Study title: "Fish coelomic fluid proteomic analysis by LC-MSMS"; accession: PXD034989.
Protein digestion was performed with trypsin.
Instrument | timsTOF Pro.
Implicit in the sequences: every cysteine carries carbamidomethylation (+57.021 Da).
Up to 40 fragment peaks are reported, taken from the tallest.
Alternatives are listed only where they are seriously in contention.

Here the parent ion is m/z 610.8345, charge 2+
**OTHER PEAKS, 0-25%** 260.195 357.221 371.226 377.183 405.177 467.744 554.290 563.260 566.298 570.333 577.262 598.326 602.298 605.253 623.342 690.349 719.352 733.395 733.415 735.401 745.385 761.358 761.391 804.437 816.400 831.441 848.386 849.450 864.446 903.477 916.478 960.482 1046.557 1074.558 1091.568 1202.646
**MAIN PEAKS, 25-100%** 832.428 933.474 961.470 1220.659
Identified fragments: {"260.195": "y2 +IK", "623.342": "y5 +YAE", "864.446": "y8 +PGS", "554.290": "y10^2+ +SR", "357.221": "b3 +LSR", "598.326": "b6 +PGS", "761.391": "b7 +Y", "832.428": "b8 +A", "961.470": "b9 +E", "1074.558": "b10 +I", "371.226": "y3-18", "570.333": "a6", "733.395": "a7", "804.437": "a8", "933.474": "a9", "1046.557": "a10", "1220.659": "parent", "405.177": "int(PGSY)", "605.253": "int(PGSYAE)"}
Matches:
  LSRPGSYAEIK (confidence 99%)
Modifications: none | Molecular formula: C54H89N15O17 | Theoretical neutral mass: 1219.6561 Da | Mass error: -1.3 ppm | Share of listed intensity explained: 88% | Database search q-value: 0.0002 | Measured neutral mass: 1219.654 Da